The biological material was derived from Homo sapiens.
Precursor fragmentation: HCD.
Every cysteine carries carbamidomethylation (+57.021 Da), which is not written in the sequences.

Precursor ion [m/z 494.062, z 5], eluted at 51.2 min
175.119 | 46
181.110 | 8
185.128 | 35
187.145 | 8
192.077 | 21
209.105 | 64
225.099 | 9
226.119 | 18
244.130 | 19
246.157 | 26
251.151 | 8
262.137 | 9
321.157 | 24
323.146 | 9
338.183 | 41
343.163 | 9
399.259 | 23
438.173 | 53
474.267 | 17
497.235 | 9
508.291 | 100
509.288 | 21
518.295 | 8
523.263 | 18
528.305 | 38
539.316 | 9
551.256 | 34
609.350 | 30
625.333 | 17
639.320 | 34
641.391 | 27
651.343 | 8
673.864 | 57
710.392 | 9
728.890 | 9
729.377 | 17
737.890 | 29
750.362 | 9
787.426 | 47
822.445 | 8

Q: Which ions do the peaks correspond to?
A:
- y1 +R, 175.119
- y2 +Y, 338.183
- y4 +GI, 508.291
- y7 +NVT, 822.445
- y9²⁺ +RV, 539.316
- y11²⁺ +GD, 625.333
- y12²⁺ +P, 673.864
- y13²⁺ +Q, 737.890
- y14²⁺ +V, 787.426
- b2 +AH, 209.105
- b3 +N, 323.146
- b4 +D, 438.173
- b5 +L, 551.256
- y2-NH3, 321.157
- y13-H2O²⁺, 728.890
- y13-NH3²⁺, 729.377
- a2, 181.110
- a5, 523.263
- internal-QP, 226.119
- internal-DK, 244.130
- internal-NDL, 343.163
- internal-PGDRVN, 639.320

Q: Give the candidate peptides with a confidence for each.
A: AHNDLVDKVQPGDRVNVTGIYR
ID confidence: high, 99%
Other possibilities: none in contention

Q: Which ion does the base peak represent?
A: The signal at m/z 508.291 corresponds to y4, namely the last 4 residues (GIYR), charge 1+.

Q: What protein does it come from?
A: DNA replication licensing factor MCM4 (MCM4, P33991), residues 374 to 395.

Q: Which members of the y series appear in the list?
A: y1, y2, y4, y7, y9, y11, y12, y13 and y14.

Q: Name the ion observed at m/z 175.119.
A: At m/z 175.119: y1, corresponding to the last residue (R), charge 1+.